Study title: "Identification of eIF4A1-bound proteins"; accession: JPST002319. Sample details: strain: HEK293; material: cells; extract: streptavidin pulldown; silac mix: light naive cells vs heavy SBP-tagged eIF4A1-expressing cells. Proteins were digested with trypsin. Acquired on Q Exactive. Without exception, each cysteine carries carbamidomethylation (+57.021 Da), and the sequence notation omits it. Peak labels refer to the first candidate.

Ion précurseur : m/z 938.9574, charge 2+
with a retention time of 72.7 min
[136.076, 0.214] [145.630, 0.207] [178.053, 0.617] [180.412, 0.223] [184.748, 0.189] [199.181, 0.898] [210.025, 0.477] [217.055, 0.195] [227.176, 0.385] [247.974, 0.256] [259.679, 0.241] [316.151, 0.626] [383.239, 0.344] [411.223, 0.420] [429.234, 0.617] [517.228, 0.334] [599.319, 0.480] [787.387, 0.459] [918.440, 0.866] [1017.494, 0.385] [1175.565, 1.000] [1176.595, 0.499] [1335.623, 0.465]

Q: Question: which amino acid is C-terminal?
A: Lysine, i.e. K.

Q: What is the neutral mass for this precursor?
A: 1875.900 Da, calculated as (m/z − 1.00728) × 2.

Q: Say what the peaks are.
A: y(3)+ +VEK[Label:13C(6)15N(2)] (383.239), y(5)+ +TD (599.319), y(7)+ +ST (787.387), y(8)+ +M (918.440), y(9)+ +V (1017.494), y(11)+ +GT (1175.565), y(12)+ +C (1335.623), b(2)+ +LL (227.176), b(4)+ +SD (429.234), b(4)-H2O+ (411.223), a(2)+ (199.181), internal LSD (316.151)

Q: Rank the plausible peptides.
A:
1. LLSDLCGTVMSTTDVEK[Label:13C(6)15N(2)]: 99%

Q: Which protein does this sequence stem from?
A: Programmed cell death protein 4 (PDCD4, Q53EL6), residues 222 to 238.

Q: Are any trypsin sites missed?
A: No site was missed.